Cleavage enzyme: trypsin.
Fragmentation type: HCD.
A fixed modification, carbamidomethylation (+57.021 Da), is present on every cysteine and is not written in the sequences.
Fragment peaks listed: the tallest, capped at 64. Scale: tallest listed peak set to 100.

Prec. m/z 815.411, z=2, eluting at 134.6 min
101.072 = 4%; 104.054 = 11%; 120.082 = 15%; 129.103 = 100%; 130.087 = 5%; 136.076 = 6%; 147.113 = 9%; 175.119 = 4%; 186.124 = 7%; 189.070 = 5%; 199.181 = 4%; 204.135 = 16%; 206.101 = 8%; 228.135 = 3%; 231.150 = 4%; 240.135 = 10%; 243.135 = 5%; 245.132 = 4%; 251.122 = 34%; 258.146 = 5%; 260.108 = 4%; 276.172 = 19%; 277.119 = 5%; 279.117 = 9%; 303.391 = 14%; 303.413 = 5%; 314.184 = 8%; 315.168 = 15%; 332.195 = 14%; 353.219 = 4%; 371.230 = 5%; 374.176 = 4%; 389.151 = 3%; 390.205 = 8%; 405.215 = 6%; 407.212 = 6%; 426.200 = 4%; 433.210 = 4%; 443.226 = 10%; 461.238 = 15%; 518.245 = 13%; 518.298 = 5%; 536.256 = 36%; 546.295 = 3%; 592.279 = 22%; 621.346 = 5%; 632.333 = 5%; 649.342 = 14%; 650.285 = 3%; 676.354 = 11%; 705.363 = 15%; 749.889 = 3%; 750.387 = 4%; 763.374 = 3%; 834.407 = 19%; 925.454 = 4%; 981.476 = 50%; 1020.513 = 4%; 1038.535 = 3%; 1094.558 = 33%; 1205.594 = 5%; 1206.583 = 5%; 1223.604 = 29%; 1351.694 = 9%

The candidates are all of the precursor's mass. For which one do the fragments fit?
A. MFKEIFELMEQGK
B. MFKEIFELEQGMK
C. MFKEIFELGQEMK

Pick A, MFKEIFELMEQGK.

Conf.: near certain
Peak labels:
m/z 129.103: y1-H2O
m/z 981.476: y8
m/z 536.256: b4
m/z 251.122: a2
m/z 1094.558: y9
m/z 1223.604: y10
m/z 592.279: y5
m/z 276.172: int FK
m/z 834.407: y7
m/z 204.135: y2
m/z 705.363: y6
m/z 461.238: y4
m/z 120.082: immonium F
m/z 315.168: y3-NH3
m/z 332.195: y3
m/z 649.342: b5
m/z 518.245: b4-H2O
m/z 676.354: y11 2+
m/z 104.054: immonium M
m/z 240.135: int KE-H2O
m/z 443.226: y4-H2O
m/z 147.113: y1
m/z 1351.694: y11
m/z 279.117: b2
m/z 390.205: int EIF
m/z 314.184: y3-H2O
m/z 186.124: y2-H2O
m/z 407.212: b3
m/z 405.215: int FKE
m/z 258.146: int KE
m/z 371.230: int KEI
m/z 243.135: int EI
m/z 277.119: int FE
m/z 1206.583: y10-NH3
m/z 130.087: y1-NH3
m/z 1205.594: y10-H2O
m/z 518.298: int FKEI
m/z 621.346: a5
m/z 374.176: int ELM
m/z 101.072: immonium Q
m/z 925.454: b7
m/z 750.387: y12 2+ iso1
m/z 245.132: int LM
m/z 353.219: int KEI-H2O
m/z 389.151: int MEQ
m/z 1038.535: b8
m/z 749.889: y12 2+